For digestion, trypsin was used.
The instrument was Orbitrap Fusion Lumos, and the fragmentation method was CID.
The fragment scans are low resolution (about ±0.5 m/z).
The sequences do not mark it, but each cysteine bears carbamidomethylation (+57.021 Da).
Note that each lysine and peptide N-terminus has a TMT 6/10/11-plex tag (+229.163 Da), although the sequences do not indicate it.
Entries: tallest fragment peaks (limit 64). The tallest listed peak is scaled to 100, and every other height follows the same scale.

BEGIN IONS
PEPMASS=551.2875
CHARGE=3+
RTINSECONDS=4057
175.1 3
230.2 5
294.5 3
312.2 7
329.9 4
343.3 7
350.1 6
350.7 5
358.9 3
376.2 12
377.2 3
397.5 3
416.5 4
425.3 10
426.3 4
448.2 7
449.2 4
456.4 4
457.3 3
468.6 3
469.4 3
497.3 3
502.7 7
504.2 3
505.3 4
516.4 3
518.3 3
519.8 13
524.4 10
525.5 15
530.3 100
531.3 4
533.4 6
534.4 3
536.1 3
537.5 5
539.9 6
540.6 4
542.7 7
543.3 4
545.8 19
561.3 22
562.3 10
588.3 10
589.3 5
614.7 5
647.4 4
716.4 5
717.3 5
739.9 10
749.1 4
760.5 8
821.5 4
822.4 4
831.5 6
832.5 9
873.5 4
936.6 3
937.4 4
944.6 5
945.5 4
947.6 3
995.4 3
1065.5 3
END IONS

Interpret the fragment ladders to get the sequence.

The precursor at m/z 551.2875 with charge 3+ has a neutral mass of 1650.841 Da.

y ions read from the C-terminal end; the starting point is water plus a proton (19.018):
y1 175.1: +156.1 = R
y2 312.2: +137.1 = H
y3 425.3: +113.1 = L/I
y4 588.3: +163.0 = Y
y5 716.4: +128.1 = Q
y6 831.5: +115.1 = D
End of the y ladder to MH+: 820.3 = a gap, not read here

Reading from the N-terminal end, the b series starts at a proton (1.007):
b2 448.2: +447.2 = a gap that could be A + F, or A + M(+15.99), or M + S, after taking off the terminal +229.16
b3 561.3: +113.1 = L/I
b5 821.5: +260.2 = a gap that could be E + M, or F + L/I, or L/I + M(+15.99), or P + Y
b6 936.6: +115.1 = D

Result: [gap 447.2]L[gap 260.2]DQYLHR, incomplete where a mass is shown. L is written for L/I.

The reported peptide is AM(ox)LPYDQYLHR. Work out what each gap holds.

447.2 = (tmt)-AM(ox) (calculated 447.235)
260.2 = PY (calculated 260.116)
The peptide's calculated mass is 1650.839 Da.

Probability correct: 99%
Fragment ions: 175.1 (y1), 312.2 (y2), 425.3 (y3), 426.3 (y3 isotope), 448.2 (b2), 543.3 (b3-H2O), 561.3 (b3), 562.3 (b3 isotope), 588.3 (y4), 589.3 (y4 isotope), 716.4 (y5), 821.5 (b5), 831.5 (y6), 936.6 (b6)